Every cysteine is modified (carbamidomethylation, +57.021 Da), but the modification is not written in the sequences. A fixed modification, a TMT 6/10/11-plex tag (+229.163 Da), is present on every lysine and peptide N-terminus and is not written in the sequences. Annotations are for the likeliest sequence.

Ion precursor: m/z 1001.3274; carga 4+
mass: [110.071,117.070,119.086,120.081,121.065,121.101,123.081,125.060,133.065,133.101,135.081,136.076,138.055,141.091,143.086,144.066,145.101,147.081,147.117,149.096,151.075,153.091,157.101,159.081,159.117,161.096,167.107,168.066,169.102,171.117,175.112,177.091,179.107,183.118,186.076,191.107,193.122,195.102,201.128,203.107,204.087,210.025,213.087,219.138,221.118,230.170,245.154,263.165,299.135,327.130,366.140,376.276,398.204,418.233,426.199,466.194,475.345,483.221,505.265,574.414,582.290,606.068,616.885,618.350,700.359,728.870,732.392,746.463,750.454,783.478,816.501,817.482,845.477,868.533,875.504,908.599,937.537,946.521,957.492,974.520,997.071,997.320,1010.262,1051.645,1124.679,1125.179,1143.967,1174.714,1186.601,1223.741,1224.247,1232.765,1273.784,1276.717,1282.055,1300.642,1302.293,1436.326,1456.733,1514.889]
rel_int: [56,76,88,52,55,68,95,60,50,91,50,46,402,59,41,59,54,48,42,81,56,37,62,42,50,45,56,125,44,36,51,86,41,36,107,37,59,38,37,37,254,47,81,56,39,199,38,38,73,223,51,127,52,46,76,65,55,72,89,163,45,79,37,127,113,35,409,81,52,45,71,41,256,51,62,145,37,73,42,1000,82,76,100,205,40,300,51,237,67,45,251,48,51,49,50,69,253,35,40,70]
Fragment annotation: 376.28 y_1 +K; 475.35 y_2 +V; 574.41 y_3 +V; 746.46 y_5 +GD; 875.50 y_6 +E; 1232.77 y_7 +K; 616.89 y_7²⁺; 908.60 y_10²⁺ +KLI; 606.07 y_10³⁺; 1051.65 y_13²⁺ +GND; 1125.18 y_14²⁺ +F; 750.45 y_14³⁺; 1174.71 y_15²⁺ +V; 783.48 y_15³⁺; 1224.25 y_16²⁺ +V; 816.50 y_16³⁺; 1273.78 y_17²⁺ +V; 1302.29 y_18²⁺ +G; 868.53 y_18³⁺; 1514.89 y_22²⁺; 1010.26 y_22³⁺; 418.23 b_2 +GM; 505.27 b_3 +S; 618.35 b_4 +L; 732.39 b_5 +N; 845.48 b_6 +L; 974.52 b_7 +E; 1186.60 b_9 +PD; 1300.64 b_10 +N; 1456.73 b_12 +VG; 957.49 b_7-NH3; 817.48 a_6; 946.52 a_7; 997.07 p-NH3⁴⁺; 213.09 int(PD); 327.13 int(PDN); 426.20 int(PDNV); 483.22 int(PDNVG); 582.29 int(PDNVGV); 120.08 imm(F); 230.17 cleaved tag; 997.32 p-NH3⁴⁺ iso1
Possible sequences:
  GMSLNLEPDNVGVVVFGNDKLIKEGDVVK: confident
Chemical formula: C168[13C]16H305N39[15N]4O52S | Theoretical neutral mass: 4001.2683 Da | Error: +3.1 ppm | Matched intensity: 60% | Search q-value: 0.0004 | Species: Mus musculus | Precursor neutral mass: 4001.280 Da | Order not shown by the fragments: G1-M2, P8-D9, G17-D19, K20-I22, G25-D26

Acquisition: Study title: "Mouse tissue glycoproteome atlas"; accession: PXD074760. The sample is from Mus musculus. This study builds a tissue-resolved N-glycoproteome and proteome atlas of adult male and female C57BL/6N mice across 19 tissues to find sex-linked glycosylation differences. For each tissue, digests from five male and five female mice plus a pooled reference were TMT11plex-labelled, then analysed as HILIC-enriched glycopeptide and unenriched peptide fractions. Conditions of this sample: strain: C57BL/6N; material: small intestine; extract: glycopeptide enriched (ZIC-HILIC); sex: 5 male and 5 female mice plus pooled reference in one TMT set. Digestion protease: trypsin. Acquired on Orbitrap Exploris 240 with HCD.